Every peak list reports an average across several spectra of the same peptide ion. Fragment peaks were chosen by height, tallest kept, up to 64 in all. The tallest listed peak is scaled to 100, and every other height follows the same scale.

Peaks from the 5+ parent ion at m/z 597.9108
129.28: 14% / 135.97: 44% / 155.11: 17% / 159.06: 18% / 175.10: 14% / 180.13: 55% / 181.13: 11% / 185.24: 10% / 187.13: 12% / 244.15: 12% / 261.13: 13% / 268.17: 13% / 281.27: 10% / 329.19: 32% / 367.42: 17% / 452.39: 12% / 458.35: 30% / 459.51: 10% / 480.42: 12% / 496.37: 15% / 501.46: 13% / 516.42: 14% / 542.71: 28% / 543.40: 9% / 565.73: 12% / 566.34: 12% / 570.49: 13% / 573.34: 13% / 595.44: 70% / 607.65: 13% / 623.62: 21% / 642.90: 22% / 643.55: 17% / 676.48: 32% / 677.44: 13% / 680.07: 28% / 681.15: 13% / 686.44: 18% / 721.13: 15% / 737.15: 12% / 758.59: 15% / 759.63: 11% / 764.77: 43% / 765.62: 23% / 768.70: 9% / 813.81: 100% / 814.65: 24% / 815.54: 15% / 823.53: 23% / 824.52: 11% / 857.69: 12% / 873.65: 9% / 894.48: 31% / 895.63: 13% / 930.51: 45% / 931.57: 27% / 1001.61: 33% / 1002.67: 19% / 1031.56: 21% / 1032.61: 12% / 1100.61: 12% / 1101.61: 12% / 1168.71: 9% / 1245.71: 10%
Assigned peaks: 175.10 = y(1) +R; 329.19 = y(3) +PG; 458.35 = y(4) +E; 573.34 = y(5) +D; 686.44 = y(6) +L; 823.53 = y(7) +H; 894.48 = y(8) +A; 1031.56 = y(9) +H; 516.42 = y(9)++; 1245.71 = y(11) +DV; 764.77 = y(14)++ +GLI; 813.81 = y(15)++ +P; 367.42 = b(3) +RPL; 480.42 = b(4) +L; 595.44 = b(5) +D; 758.59 = b(6) +Y; 930.51 = b(8) +GD; 1001.61 = b(9) +A; 501.46 = b(9)++; 1100.61 = b(10) +V; 607.65 = b(11)++ +I; 129.28 = a(1); 452.39 = a(4); 623.62 = y(11)++ or y(17)-H2O+++; 135.97 = Imm-Y; 459.51 = y(4) 13C; 824.52 = y(7) 13C; 895.63 = y(8) 13C; 931.57 = b(8) 13C; 1002.67 = b(9) 13C; 1032.61 = y(9) 13C
Ranked matches:
  RPLLDYGDAVIM(ox)PGLIDVHAHLDEPGR [high]
PTMs: oxidation on M12
Chemical formula: C132H209N37O40S
Theoretical neutral mass: 2984.5178 Da
Explained intensity: 59%
Cleavages seen: 19 of 26

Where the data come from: The sample was prepared from Zea mays. Which fragmentation method? HCD. Expect fragment mass errors of up to 0.5 m/z.